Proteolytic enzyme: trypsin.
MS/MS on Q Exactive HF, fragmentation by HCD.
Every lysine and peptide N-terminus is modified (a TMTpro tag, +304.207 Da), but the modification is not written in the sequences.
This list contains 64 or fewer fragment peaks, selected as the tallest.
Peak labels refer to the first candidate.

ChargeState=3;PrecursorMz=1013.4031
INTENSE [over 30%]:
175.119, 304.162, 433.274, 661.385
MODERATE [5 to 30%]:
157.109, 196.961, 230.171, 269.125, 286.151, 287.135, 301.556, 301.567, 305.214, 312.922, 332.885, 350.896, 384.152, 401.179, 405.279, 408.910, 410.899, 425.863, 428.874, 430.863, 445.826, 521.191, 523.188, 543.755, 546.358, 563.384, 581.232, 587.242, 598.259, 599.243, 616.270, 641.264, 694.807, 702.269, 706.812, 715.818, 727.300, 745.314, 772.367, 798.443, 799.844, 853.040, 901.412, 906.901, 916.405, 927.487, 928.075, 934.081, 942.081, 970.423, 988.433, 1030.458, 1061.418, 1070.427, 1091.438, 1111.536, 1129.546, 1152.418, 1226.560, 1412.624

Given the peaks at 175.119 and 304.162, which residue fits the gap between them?
They sit 129.043 apart, and that matches glutamate (E) (residue mass 129.043).

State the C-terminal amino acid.
Arginine [R].

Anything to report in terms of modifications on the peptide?
Yes, phosphorylation on S6 and phosphorylation on S17.

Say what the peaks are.
- 157.109: y_1-H2O
- 175.119: y_1
- 286.151: y_2-H2O
- 287.135: y_2-NH3
- 304.162: y_2
- 305.214: intact tag
- 401.179: y_3-H2O
- 405.279: a_1
- 433.274: b_1
- 546.358: b_2
- 616.270: y_5-H3PO4
- 661.385: b_3
- 706.812: b_10-H3PO4++
- 715.818: y_11-H3PO4++
- 772.367: y_6-H3PO4
- 798.443: b_4
- 901.412: y_7-H3PO4
- 906.901: b_13-H3PO4++
- 927.487: b_5
- 1030.458: y_8-H3PO4
- 1111.536: b_7-H3PO4
- 1226.560: b_8-H3PO4
- 1412.624: b_10-H3PO4

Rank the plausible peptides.
1. QLDHES(ph)DDADREDEERS(ph)QDER	0.99

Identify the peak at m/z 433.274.
m/z 433.274 corresponds to b_1, i.e. the first residue (Q), charge 1+.

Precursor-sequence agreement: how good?
The m/z should be 1013.4038 in theory, so the error is -0.7 ppm.